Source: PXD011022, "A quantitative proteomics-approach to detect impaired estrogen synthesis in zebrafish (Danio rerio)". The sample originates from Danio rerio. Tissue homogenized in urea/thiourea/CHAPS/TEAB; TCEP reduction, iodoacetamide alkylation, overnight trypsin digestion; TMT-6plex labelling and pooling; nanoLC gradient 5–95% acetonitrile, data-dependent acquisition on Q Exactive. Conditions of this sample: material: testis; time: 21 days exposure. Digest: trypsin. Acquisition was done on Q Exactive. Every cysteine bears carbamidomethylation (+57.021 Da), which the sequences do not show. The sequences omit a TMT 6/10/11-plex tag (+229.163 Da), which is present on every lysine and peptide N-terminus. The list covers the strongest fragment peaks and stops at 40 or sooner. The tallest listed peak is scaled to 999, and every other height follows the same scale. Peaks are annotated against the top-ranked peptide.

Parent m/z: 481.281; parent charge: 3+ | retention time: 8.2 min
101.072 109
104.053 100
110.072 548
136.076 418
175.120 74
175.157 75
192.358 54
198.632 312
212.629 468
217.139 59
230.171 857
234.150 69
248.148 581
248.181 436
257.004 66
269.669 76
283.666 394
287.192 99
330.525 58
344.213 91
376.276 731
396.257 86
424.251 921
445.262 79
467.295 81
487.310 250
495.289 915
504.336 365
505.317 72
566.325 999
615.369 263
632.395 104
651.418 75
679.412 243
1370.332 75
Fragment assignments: y(1) +K = 376.276, y(2) +Q = 504.336, y(3) +Q = 632.395, b(1) +G = 287.192, b(2) +H = 424.251, b(2)^2 = 212.629, b(3) +A = 495.289, b(3)^2 = 248.148, b(4) +A = 566.325, b(4)^2 = 283.666, b(5) +L = 679.412, y(2)-NH3 = 487.310, y(3)-NH3 = 615.369, a(2) = 396.257, a(3) = 467.295, a(5) = 651.418, imm Q = 101.072, imm M = 104.053, imm H = 110.072, whole tag = 230.171
Proposed peptides:
  GHAALMQQK [99%]
Matched intensity: 80%
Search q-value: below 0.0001
Protein's organism: Danio rerio
Observed mass: 1440.821 Da
Stretches of unproven order: none